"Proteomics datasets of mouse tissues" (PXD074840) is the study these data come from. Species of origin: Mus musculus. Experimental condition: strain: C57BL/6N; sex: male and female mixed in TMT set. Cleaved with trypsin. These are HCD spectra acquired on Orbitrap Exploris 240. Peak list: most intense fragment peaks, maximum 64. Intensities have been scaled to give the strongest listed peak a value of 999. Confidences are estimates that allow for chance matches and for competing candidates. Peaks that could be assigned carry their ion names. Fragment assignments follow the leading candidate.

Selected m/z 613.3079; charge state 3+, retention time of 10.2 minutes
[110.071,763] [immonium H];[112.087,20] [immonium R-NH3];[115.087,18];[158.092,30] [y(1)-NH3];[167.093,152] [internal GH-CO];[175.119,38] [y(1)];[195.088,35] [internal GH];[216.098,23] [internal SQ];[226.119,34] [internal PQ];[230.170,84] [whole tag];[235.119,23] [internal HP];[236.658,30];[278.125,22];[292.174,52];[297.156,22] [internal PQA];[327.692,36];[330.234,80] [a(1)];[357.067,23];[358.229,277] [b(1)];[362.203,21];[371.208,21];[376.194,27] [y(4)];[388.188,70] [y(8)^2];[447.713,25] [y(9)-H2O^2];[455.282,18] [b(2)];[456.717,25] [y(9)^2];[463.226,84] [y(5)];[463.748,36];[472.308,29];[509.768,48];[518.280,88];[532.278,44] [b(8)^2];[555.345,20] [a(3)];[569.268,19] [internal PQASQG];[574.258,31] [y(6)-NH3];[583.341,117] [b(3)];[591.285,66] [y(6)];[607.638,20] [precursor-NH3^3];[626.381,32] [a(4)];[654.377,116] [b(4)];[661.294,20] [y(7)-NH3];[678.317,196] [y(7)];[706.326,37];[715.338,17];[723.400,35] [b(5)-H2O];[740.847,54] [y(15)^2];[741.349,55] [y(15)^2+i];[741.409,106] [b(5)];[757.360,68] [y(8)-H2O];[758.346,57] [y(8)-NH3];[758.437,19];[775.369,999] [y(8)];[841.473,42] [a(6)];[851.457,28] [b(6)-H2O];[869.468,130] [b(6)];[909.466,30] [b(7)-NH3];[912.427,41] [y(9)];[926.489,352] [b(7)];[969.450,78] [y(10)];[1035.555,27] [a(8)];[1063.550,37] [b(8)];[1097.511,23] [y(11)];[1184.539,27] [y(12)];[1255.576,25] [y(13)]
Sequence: [TMT6plex]-QPQASQGHPSQSGSGR
Chance of being right: 99%
Cleavages seen: 13 of 15 | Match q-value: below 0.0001 | Taxon: Mus musculus | Residues the ladder does not order: G13-G15